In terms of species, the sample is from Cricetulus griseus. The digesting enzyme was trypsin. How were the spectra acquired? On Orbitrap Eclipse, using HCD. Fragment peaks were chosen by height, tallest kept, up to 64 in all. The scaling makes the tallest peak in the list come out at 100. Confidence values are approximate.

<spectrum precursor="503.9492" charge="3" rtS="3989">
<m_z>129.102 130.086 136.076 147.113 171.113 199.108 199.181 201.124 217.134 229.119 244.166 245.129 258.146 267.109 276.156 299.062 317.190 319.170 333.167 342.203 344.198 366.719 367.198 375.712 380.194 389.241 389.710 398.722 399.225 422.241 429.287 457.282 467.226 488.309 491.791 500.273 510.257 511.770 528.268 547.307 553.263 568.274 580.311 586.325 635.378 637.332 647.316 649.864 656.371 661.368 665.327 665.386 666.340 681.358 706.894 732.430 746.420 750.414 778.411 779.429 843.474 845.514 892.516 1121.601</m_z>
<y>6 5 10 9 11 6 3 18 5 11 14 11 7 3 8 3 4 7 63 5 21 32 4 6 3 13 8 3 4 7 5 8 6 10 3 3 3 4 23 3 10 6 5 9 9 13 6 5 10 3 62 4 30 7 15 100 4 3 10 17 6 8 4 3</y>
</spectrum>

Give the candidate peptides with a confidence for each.
PTSLEHIPFVIEK
Est. probability: 99%

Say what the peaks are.
m/z 129.102: y1-H2O
m/z 130.086: y1-NH3
m/z 147.113: y1
m/z 171.113: a2
m/z 199.108: b2
m/z 201.124: internal-SL
m/z 217.134: internal-PF-CO
m/z 245.129: internal-PF
m/z 258.146: a3
m/z 267.109: internal-EH
m/z 276.156: y2
m/z 333.167: b6(2+)
m/z 342.203: internal-VIE
m/z 344.198: internal-PFV
m/z 366.719: y6(2+)
m/z 380.194: internal-LEH
m/z 389.241: y3
m/z 389.710: b7(2+)
m/z 399.225: b4
m/z 457.282: internal-IPFV
m/z 467.226: internal-SLEH
m/z 488.309: y4
m/z 491.791: y8(2+)
m/z 500.273: a5
m/z 510.257: b5-H2O
m/z 511.770: b9(2+)
m/z 528.268: b5
m/z 547.307: y9-H2O(2+)
m/z 586.325: internal-PFVIE
m/z 635.378: y5
m/z 637.332: a6
m/z 647.316: b6-H2O
m/z 656.371: y11(2+)
m/z 665.327: b6
m/z 706.894: y12(2+)
m/z 732.430: y6
m/z 750.414: a7
m/z 778.411: b7
m/z 845.514: y7
m/z 1121.601: b10

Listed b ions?
b2, b4, b5, b6, b7, b9 and b10.

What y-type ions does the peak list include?
y1, y2, y3, y4, y5, y6, y7, y8, y11 and y12.

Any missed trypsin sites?
No site was missed.

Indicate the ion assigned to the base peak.
The m/z 732.430 peak is y6, meaning the last 6 residues (PFVIEK), charge 1+.